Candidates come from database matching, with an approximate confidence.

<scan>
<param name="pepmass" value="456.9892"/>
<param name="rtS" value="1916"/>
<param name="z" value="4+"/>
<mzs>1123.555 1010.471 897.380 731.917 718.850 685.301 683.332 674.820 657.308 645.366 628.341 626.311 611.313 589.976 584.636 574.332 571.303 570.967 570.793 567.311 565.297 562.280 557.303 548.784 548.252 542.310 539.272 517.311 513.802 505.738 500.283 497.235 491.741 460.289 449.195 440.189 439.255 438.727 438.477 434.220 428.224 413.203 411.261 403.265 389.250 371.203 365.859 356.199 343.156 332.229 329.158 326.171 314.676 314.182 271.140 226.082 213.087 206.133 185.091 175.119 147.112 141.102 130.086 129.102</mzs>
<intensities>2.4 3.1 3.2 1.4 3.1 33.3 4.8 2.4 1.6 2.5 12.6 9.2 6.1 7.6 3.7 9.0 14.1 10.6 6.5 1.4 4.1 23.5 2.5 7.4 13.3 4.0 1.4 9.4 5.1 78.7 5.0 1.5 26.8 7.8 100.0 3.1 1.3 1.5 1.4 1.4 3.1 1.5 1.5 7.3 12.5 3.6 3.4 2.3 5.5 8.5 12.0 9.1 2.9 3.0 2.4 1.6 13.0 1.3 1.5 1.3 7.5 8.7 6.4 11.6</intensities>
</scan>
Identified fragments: 129.10 (y(1)-H2O+), 130.09 (y(1)-NH3+), 147.11 (y(1)+), 185.09 (PD-CO internal), 213.09 (PD internal), 314.18 (AK(gg) internal), 326.17 (PDL internal), 343.16 (b(5)++), 389.25 (y(2)+), 428.22 (NAK(gg) internal), 439.26 (PDLI internal), 440.19 (b(7)-H2O++), 449.20 (b(7)++), 460.29 (y(3)+), 505.74 (b(8)++), 548.25 (b(4)+), 557.30 (y(4)-NH3+), 562.28 (b(9)++), 567.31 (PDLIQ internal), 574.33 (y(4)+), 626.31 (b(10)++), 657.31 (a(5)+), 674.82 (b(11)-NH3++), 683.33 (b(11)++), 685.30 (b(5)+), 718.85 (b(12)++), 897.38 (b(7)+), 1010.47 (b(8)+), 1123.56 (b(9)+)
What it could be: {"FREDHPDLIQNAK(gg)K": 0.99}
Modifications: a diglycine remnant of ubiquitin on K13
Calculated monoisotopic mass: 1823.9278 Da
Mass error: -0.1 ppm
Share of listed intensity explained: 66%
Protein: Nucleolar transcription factor 1 (Ubtf, P25976)
Taxon: Mus musculus
Neutral mass: 1823.928 Da
Residues the ladder does not order: F1-D4, P6-D7

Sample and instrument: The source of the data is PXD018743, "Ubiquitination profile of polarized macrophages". Species sampled: Mus musculus. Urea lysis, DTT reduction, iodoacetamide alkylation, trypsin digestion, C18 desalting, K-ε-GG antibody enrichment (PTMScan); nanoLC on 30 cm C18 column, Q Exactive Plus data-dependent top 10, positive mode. Sample conditions: material: macrophages; treatment: interleukin-4; extract: K-ε-GG ubiquitin remnant peptide enrichment. Digestion: trypsin. Dissociation method: HCD.